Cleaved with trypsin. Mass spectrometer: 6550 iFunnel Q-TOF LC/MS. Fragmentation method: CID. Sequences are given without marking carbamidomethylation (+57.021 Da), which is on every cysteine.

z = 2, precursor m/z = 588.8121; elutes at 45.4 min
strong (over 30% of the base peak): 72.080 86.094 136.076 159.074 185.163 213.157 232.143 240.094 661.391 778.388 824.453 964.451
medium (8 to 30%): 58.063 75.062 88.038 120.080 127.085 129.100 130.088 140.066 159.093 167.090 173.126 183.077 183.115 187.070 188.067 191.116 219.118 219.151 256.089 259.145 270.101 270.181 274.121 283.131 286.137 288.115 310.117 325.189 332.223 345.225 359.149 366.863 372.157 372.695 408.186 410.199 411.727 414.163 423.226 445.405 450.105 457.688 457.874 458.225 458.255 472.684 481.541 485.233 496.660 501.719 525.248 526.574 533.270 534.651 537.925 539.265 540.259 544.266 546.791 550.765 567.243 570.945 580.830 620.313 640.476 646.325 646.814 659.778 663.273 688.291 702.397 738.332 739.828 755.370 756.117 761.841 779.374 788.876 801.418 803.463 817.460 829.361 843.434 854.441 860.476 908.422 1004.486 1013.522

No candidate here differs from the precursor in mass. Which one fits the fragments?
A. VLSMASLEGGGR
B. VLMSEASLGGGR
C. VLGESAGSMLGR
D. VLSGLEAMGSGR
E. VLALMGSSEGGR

Candidate C. The counts of b and y ions that match are 5 for A, 4 for B, 8 for C, 5 for D and 4 for E.

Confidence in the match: 90%
Fragment annotation:
72.080	immonium V
86.094	immonium L/I
185.163	a2
213.157	b2
232.143	y2
270.181	b3
345.225	y3
458.255	y4-H2O
539.265	y11++
620.313	y6
778.388	y8
964.451	y10